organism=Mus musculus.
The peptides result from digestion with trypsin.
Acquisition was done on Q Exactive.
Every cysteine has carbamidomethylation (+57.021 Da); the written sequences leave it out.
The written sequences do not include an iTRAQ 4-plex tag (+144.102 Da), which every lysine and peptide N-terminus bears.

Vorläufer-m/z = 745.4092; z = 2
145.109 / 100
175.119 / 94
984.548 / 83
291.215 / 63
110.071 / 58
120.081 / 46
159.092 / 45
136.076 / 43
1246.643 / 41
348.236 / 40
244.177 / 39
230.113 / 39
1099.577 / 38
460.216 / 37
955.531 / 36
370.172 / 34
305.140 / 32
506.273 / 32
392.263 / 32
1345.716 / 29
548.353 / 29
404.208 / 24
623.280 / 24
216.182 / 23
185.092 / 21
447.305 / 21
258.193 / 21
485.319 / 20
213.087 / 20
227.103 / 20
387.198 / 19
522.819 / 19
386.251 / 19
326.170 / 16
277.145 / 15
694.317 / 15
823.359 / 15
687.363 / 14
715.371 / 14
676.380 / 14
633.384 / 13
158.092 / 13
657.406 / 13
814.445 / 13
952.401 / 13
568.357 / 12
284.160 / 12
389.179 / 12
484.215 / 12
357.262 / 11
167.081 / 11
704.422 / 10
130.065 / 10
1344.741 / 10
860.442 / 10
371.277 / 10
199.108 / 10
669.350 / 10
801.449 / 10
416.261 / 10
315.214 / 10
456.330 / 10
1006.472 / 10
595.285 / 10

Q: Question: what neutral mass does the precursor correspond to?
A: The calculation (m/z − 1.00728) × 2 returns 1488.804 Da.

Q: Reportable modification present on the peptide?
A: Yes, this peptide has deamidation on N3.

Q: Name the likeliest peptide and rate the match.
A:
* VFN(deam)GLVLTNPDR: 0.99

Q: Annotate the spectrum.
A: 120.081 [imm(F)] | 145.109 [tag ion] | 158.092 [y1-NH3] | 175.119 [y1] | 216.182 [a1] | 244.177 [b1] | 370.172 [y3-NH3] | 387.198 [y3] | 484.215 [y4-NH3] | 506.273 [b3] | 676.380 [b5] | 715.371 [y6] | 814.445 [y7] | 984.548 [y9] | 1099.577 [y10] | 1246.643 [y11]